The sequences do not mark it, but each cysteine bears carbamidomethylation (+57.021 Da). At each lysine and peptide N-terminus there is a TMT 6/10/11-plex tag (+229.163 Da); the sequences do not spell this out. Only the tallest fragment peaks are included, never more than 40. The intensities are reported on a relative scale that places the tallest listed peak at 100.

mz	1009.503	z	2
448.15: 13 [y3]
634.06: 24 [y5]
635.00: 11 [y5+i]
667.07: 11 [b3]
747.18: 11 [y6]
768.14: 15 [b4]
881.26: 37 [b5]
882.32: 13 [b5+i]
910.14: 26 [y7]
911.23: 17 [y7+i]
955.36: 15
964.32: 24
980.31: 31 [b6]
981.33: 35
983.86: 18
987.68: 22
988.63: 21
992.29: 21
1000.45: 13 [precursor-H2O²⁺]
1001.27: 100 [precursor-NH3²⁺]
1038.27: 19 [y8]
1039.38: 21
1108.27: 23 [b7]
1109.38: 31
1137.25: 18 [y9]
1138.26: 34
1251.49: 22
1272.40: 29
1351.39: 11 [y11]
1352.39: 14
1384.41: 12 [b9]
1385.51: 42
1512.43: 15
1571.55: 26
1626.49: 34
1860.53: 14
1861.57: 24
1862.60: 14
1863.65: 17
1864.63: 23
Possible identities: {"YNCTIVQYIGELCR": "99%"}
Calculated mass: 2016.9964 Da; Intensity explained: 44%; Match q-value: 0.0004; From protein: Long-chain fatty acid transport protein 4 (Slc27a4, Q91VE0); Location: 326-339; Precursor neutral mass: 2016.991 Da

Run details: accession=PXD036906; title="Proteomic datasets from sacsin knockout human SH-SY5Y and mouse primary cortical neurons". organism=Mus musculus. The study asks how loss of sacsin, the protein mutated in the inherited cerebellar ataxia ARSACS, causes cellular deficits. Sacsin knockout and wild type human SH-SY5Y cells and mouse primary cortical neurons were profiled by proteome, phosphoproteome, kinome and surfaceome analyses. The single run here is a TMT-multiplexed primary neuron proteome search result that combines both genotypes. Protease for the digest: trypsin. Fragmentation | CID. The fragment scans are low resolution (about ±0.5 m/z).